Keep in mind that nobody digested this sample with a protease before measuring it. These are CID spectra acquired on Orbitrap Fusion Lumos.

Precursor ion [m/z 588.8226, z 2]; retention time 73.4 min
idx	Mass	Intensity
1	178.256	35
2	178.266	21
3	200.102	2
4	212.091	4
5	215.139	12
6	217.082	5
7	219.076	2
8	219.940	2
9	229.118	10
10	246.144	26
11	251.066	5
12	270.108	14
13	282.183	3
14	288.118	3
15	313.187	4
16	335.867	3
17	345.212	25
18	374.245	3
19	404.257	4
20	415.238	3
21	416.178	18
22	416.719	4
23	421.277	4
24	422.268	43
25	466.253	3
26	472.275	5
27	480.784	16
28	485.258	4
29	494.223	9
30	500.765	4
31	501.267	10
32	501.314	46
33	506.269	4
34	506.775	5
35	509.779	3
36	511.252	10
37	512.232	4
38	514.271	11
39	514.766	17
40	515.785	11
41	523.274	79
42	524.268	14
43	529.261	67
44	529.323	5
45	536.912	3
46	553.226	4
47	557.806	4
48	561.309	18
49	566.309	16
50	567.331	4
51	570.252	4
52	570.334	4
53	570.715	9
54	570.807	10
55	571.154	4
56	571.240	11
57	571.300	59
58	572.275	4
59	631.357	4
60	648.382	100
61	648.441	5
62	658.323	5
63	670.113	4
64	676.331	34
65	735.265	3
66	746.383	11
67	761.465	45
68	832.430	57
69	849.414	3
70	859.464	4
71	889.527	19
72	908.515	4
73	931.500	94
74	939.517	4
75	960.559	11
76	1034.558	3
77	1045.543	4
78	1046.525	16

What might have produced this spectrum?
DTAQIFRVNL
Confidence: 99%
Not ruled out: nothing close

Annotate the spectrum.
internal-AQ: 200.10
b2: 217.08
y2-NH3: 229.12
y2: 246.14
b3-H2O: 270.11
b3: 288.12
internal-AQI: 313.19
y3: 345.21
b4: 416.18
b7^2+: 416.72
b8^2+: 466.25
y8-NH3^2+: 472.28
y8^2+: 480.78
a5: 501.27
y4: 501.31
b5-H2O: 511.25
b5-NH3: 512.23
b9-H2O^2+: 514.27
b9-NH3^2+: 514.77
b9^2+: 523.27
b5: 529.26
y5-NH3: 631.36
y5: 648.38
b6-H2O: 658.32
b6: 676.33
y6: 761.47
b7: 832.43
y7: 889.53
b8: 931.50
y8: 960.56
b9: 1045.54

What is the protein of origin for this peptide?
HLA class I histocompatibility antigen, alpha chain E (HLA-E, P13747), residues 90 to 99.